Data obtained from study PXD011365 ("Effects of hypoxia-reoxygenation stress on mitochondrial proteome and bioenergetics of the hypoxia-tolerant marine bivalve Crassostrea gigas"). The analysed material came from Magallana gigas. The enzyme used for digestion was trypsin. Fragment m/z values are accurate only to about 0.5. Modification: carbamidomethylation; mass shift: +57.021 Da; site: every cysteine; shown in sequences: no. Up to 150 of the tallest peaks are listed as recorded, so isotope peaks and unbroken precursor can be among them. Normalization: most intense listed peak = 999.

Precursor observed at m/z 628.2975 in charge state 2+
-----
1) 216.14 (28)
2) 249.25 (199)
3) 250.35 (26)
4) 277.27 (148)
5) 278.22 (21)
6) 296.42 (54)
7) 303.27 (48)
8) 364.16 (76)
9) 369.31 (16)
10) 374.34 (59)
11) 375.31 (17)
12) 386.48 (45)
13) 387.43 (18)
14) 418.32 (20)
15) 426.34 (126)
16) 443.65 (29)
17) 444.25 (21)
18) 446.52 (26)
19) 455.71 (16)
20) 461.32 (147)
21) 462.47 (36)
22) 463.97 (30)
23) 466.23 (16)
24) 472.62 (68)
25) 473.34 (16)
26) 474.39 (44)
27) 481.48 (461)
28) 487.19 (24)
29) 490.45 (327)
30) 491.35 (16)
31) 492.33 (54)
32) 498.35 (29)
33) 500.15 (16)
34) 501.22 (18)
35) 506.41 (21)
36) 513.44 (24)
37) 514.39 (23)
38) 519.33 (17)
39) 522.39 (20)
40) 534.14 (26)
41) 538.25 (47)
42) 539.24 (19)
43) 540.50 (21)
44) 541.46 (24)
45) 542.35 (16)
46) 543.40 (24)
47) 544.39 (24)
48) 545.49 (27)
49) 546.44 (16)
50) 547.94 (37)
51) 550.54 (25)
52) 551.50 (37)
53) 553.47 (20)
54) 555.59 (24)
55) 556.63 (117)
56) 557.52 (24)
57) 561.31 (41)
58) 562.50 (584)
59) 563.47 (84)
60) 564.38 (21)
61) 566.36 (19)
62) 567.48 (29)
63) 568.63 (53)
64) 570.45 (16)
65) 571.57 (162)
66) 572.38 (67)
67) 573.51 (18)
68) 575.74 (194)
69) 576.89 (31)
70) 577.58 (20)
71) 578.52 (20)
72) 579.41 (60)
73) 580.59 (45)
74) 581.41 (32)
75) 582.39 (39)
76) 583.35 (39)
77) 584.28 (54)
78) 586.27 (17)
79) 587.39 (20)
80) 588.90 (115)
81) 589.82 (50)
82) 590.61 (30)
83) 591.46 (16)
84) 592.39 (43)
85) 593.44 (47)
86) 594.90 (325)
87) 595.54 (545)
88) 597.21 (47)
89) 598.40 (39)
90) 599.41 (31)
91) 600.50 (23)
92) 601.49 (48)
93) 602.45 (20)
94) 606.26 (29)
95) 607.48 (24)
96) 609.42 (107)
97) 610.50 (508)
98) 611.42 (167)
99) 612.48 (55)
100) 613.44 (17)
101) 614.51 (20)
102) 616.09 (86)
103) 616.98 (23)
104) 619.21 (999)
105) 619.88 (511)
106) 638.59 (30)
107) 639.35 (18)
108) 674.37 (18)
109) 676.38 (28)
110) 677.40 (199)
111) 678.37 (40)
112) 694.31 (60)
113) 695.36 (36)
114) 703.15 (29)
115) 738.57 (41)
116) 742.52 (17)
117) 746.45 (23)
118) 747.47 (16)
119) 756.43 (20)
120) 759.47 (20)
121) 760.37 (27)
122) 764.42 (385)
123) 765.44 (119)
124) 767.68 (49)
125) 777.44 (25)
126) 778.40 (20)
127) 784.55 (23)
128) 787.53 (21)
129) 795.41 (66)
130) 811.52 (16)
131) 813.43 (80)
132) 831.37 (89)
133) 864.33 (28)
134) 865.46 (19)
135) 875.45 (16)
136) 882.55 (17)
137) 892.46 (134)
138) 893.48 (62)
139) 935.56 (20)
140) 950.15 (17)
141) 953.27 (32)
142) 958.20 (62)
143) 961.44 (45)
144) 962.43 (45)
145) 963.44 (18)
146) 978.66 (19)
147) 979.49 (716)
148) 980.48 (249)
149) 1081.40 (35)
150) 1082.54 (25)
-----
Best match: LYSQSDTSAQR
Confidence: very strong
PTMs: none; Elemental formula: C51H82N16O21; Calculated monoisotopic mass: 1254.5840 Da; Error: -2.9 ppm; Intensity explained: 48%; Bond coverage: 8 of 10; Precursor neutral mass: 1254.580 Da; Order not fixed by the main ion series: L1-Y2, Q10-R11
Explained peaks:
303.27 → y2 +QR
374.34 → y3 +A
461.32 → y4 +S
562.50 → y5 +T
677.40 → y6 +D
764.42 → y7 +S
892.46 → y8 +Q
979.49 → y9 +S
490.45 → y9²⁺
277.27 → b2 +LY
364.16 → b3 +S
492.33 → b4 +Q
579.41 → b5 +S
694.31 → b6 +D
795.41 → b7 +T
444.25 → y4-NH3
544.39 → y5-H2O
746.45 → y7-H2O
481.48 → y9-H2O²⁺
474.39 → b4-H2O
561.31 → b5-H2O
676.38 → b6-H2O
777.44 → b7-H2O
935.56 → b9-H2O
249.25 → a2
619.21 → precursor-H2O²⁺
375.31 → y3 M+1
462.47 → y4 M+1
563.47 → y5 M+1
678.37 → y6 M+1
695.36 → b6 M+1
765.44 → y7 M+1
893.48 → y8 M+1
980.48 → y9 M+1